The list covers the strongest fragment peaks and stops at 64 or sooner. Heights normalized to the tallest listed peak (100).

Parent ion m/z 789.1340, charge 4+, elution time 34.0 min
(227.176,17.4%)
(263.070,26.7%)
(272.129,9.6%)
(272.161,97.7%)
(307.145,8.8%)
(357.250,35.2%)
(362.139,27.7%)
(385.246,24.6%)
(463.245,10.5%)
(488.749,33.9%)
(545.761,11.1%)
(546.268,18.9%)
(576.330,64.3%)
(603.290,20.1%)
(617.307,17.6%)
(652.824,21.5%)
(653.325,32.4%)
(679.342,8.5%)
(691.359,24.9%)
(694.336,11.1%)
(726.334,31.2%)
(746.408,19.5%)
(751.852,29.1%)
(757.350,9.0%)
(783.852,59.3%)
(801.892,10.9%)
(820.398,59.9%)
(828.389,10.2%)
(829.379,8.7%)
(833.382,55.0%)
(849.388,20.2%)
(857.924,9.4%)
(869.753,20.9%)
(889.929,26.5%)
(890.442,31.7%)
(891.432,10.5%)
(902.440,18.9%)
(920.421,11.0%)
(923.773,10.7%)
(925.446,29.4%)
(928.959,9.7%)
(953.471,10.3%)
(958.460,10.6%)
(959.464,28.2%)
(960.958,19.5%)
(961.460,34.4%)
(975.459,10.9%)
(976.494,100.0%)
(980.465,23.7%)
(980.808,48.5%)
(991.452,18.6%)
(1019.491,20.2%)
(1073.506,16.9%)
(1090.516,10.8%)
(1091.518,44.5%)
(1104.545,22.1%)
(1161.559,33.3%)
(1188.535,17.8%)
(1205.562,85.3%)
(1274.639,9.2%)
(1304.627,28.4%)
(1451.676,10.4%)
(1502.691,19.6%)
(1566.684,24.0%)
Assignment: TLGLYGKDQQEAALVDM(ox)VNDGVEDLRC(cam)K
Certainty: secure
Alternative assignments: n/a
Modified residues: oxidation on M17 and carbamidomethylation on C27 | Molecular formula: C132H217N37O48S2 | Calculated monoisotopic mass: 3152.5118 Da | Precursor error: -1.6 ppm | Matched intensity: 80% | Bonds covered: 18 of 27 | Organism: Homo sapiens | Measured neutral mass: 3152.507 Da
Marked peaks: 263.070 = int. DM(ox) | 272.161 = b3 | 307.145 = y2 | 357.250 = a4 | 362.139 = int. VDM(ox) | 385.246 = b4 | 463.245 = y3 | 488.749 = b9^2 | 546.268 = y9^2 | 576.330 = y4 | 603.290 = y10^2 | 617.307 = b11^2 | 652.824 = b12^2 | 653.325 = b12^2 13C | 679.342 = b13-H2O^2 | 691.359 = y5 | 694.336 = y12-CH4SO^2 | 726.334 = y12^2 | 751.852 = y13-CH4SO^2 | 783.852 = y13^2 | 820.398 = y6 | 833.382 = y14^2 | 857.924 = y15-CH4SO^2 | 889.929 = y15^2 | 902.440 = y7-NH3 | 923.773 = y24^3 | 925.446 = b17^2 | 928.959 = y17-CH4SO^2 | 958.460 = y8-H2O | 959.464 = y8-NH3 | 960.958 = y17^2 | 961.460 = y25^3 | 976.494 = b9 | 980.465 = y26^3 | 980.808 = y26^3 13C | 1073.506 = y9-H2O | 1091.518 = y9 | 1188.535 = y10-NH3 | 1205.562 = y10 | 1304.627 = b12 | 1451.676 = y12 | 1502.691 = y13-CH4SO | 1566.684 = y13

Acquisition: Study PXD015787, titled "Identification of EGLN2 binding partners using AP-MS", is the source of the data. In terms of species, the sample is from Homo sapiens. Conditions of this sample: material: cell lysate GST pull-down; extract: GST affinity purification, tryptic peptides. Protease: trypsin. Acquisition: HCD on Q Exactive.